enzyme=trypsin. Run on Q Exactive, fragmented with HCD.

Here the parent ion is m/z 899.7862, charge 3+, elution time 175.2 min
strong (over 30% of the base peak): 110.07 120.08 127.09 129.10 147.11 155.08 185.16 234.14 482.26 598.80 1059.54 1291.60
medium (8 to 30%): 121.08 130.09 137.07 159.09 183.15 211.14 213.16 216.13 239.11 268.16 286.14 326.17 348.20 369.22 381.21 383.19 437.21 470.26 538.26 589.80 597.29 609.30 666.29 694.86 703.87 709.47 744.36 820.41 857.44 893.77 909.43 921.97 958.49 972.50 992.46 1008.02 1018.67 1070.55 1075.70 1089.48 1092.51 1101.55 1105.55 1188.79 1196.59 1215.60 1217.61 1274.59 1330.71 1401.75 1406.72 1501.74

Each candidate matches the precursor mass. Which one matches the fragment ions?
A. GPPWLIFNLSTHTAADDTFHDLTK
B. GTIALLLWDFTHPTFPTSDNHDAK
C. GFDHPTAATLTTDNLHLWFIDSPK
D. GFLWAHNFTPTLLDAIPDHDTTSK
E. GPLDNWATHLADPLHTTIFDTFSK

GPLDNWATHLADPLHTTIFDTFSK, choice E. Matched b and y ions stand at 2 for A, 2 for B, 1 for C, 2 for D and 24 for E.

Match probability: 99%
Labelled peaks:
H immonium 110.07
F immonium 120.08
a2 127.09
y1-H2O 129.10
y1-NH3 130.09
b2-H2O 137.07
y1 147.11
b2 155.08
W immonium 159.09
internal-PL-CO 183.15
internal-PL 211.14
y2-H2O 216.13
y2 234.14
internal-TH 239.11
b3 268.16
internal-PLD 326.17
internal-PLH 348.20
y3 381.21
b4 383.19
internal-HLAD 437.21
y4 482.26
y10-H2O(2+) 589.80
y5 597.29
y10(2+) 598.80
b6-NH3 666.29
y12-H2O(2+) 694.86
y12(2+) 703.87
y6 744.36
y7 857.44
precursor-H2O(3+) 893.77
y16(2+) 921.97
y8 958.49
y17(2+) 972.50
b9 992.46
y18(2+) 1008.02
y9 1059.54
b10 1105.55
y10 1196.59
y21(2+) 1215.60
b12-NH3 1274.59
b12 1291.60
y12 1406.72
b14 1501.74